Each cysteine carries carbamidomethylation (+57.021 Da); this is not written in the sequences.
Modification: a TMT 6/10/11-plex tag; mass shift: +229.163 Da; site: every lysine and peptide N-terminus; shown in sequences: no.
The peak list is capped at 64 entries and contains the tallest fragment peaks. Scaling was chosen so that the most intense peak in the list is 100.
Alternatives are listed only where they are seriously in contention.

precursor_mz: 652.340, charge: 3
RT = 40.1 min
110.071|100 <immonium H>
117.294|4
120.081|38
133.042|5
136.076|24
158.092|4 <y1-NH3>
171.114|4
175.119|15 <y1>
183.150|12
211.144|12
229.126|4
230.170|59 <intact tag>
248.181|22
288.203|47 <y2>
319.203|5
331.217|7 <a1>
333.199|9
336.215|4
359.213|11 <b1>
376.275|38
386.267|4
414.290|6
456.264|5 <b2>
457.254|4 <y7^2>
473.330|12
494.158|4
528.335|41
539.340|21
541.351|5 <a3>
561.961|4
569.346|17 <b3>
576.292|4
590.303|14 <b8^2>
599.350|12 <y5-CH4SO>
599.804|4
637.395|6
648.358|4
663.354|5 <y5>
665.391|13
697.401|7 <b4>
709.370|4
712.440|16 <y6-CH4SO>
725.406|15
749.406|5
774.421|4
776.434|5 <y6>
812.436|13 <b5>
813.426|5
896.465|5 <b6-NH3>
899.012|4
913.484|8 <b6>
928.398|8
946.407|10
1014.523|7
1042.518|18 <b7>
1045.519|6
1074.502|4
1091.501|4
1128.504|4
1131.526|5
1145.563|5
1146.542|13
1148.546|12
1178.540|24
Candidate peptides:
1. EPLQDTEHLIM[+15.9949]DLR (99%)
Mods: oxidation on M11 | Chemical formula: C81[13C]4H140N21[15N]O28S | Share of listed intensity explained: 46% | Bonds covered: 11 of 13 | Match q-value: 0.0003 | Precursor neutral mass: 1953.998 Da

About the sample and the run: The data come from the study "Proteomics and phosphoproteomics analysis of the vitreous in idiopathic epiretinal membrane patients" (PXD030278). Material from Homo sapiens was analysed. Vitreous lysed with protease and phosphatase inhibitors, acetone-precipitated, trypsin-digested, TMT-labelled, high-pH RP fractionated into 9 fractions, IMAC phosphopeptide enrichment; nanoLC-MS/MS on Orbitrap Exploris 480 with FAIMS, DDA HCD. Conditions of this sample: material: vitreous humor. Cleavage enzyme: trypsin. Fragmentation: HCD; instrument: Orbitrap Exploris 480.